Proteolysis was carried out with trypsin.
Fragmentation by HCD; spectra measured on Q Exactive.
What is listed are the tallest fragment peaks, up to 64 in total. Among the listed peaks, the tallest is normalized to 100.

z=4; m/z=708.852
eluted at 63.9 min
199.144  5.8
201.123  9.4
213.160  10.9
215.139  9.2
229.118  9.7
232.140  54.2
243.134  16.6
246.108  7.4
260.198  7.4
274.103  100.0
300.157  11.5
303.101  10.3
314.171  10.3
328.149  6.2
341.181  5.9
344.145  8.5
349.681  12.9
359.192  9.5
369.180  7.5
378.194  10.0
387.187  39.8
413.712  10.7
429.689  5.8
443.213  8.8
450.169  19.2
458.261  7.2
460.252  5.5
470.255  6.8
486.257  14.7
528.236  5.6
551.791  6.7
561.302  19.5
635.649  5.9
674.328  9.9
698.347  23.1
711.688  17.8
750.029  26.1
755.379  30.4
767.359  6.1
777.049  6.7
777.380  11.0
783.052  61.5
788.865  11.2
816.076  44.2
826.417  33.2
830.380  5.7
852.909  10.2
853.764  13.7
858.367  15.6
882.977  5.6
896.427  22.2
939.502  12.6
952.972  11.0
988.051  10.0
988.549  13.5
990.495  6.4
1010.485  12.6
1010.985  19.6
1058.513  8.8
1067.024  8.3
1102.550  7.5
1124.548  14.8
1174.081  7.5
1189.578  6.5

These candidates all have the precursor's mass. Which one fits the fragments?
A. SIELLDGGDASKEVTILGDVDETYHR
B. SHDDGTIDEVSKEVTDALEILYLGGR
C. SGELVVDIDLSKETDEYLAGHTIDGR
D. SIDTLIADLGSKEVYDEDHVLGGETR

C (SGELVVDIDLSKETDEYLAGHTIDGR). Ion types: b and y; matched: 2 for A, 1 for B, 28 for C and 1 for D.

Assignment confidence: very strong, 99%
Peak identities:
* 199.144 = int VV
* 201.123 = int LS
* 213.160 = int LV
* 215.139 = int TI
* 229.118 = int DI
* 232.140 = y2
* 243.134 = int EL
* 246.108 = a3
* 274.103 = b3
* 300.157 = int GEL
* 314.171 = int VVD
* 344.145 = int DID
* 349.681 = y6++
* 359.192 = a4
* 369.180 = b4-H2O
* 378.194 = y7++
* 387.187 = b4
* 413.712 = y8++
* 443.213 = int VDID
* 458.261 = a5
* 460.252 = y4
* 470.255 = y9++
* 486.257 = b5
* 551.791 = y10++
* 561.302 = y5
* 635.649 = y17+++
* 711.688 = y19+++
* 750.029 = y20+++
* 755.379 = y7
* 783.052 = y21+++
* 788.865 = y14++
* 816.076 = y22+++
* 826.417 = y8
* 852.909 = y15++
* 853.764 = y23+++
* 896.427 = y16++
* 939.502 = y9
* 952.972 = y17++
* 1010.485 = y18++
* 1010.985 = y18++ M+1
* 1058.513 = y19-NH3++
* 1067.024 = y19++
* 1124.548 = y20++
* 1174.081 = y21++